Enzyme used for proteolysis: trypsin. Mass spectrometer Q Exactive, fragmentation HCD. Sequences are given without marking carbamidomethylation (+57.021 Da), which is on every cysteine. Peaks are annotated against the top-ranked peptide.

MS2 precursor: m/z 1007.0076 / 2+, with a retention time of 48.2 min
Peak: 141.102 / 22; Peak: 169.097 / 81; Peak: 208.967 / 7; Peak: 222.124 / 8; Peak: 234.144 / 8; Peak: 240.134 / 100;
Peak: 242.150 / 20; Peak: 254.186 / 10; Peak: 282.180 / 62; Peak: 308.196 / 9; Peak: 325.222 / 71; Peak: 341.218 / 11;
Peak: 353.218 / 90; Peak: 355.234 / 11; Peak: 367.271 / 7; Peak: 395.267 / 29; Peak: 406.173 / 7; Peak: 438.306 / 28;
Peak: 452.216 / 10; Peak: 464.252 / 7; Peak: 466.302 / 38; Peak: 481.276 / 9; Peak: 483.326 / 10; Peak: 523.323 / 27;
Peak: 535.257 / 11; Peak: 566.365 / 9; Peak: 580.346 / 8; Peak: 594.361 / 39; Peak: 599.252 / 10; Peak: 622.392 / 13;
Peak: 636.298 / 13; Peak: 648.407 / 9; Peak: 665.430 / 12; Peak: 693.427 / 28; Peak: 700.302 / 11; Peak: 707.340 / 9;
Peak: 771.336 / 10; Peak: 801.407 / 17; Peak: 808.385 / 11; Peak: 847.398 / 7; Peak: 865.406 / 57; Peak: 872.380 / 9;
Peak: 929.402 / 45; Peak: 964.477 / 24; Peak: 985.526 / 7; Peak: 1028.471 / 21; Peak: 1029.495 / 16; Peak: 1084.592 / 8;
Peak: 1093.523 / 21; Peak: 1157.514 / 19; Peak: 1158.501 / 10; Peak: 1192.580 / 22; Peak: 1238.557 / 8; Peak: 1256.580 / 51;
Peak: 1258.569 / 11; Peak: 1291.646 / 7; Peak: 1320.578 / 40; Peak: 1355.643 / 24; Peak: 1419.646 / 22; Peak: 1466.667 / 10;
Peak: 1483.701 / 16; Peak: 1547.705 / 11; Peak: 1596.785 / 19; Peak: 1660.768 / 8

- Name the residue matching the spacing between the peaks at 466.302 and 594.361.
  The residue mass of glutamine (Q) is 128.059, which matches the gap of 128.059.

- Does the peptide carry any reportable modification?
  Yes - oxidation on M15 and oxidation on M16.

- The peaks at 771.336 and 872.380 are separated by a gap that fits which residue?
  Difference 101.044, in line with threonine (T) (residue mass 101.048).

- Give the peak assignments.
  a2 141.102 | b2 169.097 | b3-H2O 222.124 | y2 234.144 | b3 240.134 | LQ internal 242.150 | PAI internal 282.180 | a4 325.222 | LQV internal 341.218 | b4 353.218 | ILQ internal 355.234 | PAIL internal 395.267 | a5 438.306 | y4 452.216 | b5 466.302 | PAILQ internal 523.323 | y5-CH4SO 535.257 | a6 566.365 | b6 594.361 | y5 599.252 | PAILQV internal 622.392 | y6-CH4SO 636.298 | a7 665.430 | b7 693.427 | y6 700.302 | y7-CH4SO 707.340 | y7 771.336 | y8-CH4SO 808.385 | y9-CH4SO 865.406 | y8 872.380 | y9 929.402 | y10-CH4SO 964.477 | b9 985.526 | y10 1028.471 | b10 1084.592 | y11-CH4SO 1093.523 | y11 1157.514 | y12-CH4SO 1256.580 | y12 1320.578 | y13-CH4SO 1355.643 | y13 1419.646 | y14-CH4SO 1483.701 | y14 1547.705 | y15-CH4SO 1596.785

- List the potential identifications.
  APAILQVYEVGTATM(ox)M(ox)ASK
How sure: near certain, 99%

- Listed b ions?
  b2, b3, b4, b5, b6, b7, b9 and b10.

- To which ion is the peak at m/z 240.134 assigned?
  m/z 240.134 represents b3, namely the first 3 residues (APA), charge 1+.

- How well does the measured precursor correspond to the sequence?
  The m/z calculates to 1007.0052, so the error is +2.4 ppm.

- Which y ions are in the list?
  y2, y4, y5, y6, y7, y8, y9, y10, y11, y12, y13 and y14.